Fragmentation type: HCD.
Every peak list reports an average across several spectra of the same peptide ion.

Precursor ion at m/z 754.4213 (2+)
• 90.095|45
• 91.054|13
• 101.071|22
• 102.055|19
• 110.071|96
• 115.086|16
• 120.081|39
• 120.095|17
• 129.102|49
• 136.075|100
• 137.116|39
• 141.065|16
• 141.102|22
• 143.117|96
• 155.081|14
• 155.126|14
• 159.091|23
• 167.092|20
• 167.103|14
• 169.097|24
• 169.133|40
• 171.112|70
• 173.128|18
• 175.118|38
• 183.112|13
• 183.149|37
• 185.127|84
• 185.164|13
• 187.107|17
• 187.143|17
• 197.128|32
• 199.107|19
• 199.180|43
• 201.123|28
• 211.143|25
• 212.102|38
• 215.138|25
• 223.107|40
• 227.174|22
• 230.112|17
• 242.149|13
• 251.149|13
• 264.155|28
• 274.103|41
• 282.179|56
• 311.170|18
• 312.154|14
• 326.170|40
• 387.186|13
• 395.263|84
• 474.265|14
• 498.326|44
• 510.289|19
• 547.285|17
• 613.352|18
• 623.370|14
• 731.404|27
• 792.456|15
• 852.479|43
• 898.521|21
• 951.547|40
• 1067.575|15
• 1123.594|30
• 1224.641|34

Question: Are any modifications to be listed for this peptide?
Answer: Reportable modification: yes; a heavy SILAC label on R14.

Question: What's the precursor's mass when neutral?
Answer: The expression (m/z − 1.00728) × 2 evaluates to 1506.828 Da.

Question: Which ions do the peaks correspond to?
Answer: 185.127 -> y1, 282.179 -> y2, 395.263 -> y3, 510.289 -> y4, 623.370 -> y5, 852.479 -> y7, 951.547 -> y8, 1123.594 -> y10, 1224.641 -> y11, 171.112 -> b2, 143.117 -> a2, 274.103 -> internal-TGD, 326.170 -> internal-DLP, 387.186 -> internal-ITGD, 101.071 -> imm. Q

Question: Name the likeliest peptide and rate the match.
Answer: AVITGDVTQIDLPR(+10) (0.99)

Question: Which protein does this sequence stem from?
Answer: PhoH-like protein (ybeZ, P0A9K3), residues 265 to 278.

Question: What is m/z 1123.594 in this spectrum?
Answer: m/z 1123.594, ion y10, the last 10 residues (GDVTQIDLPR), charge 1+.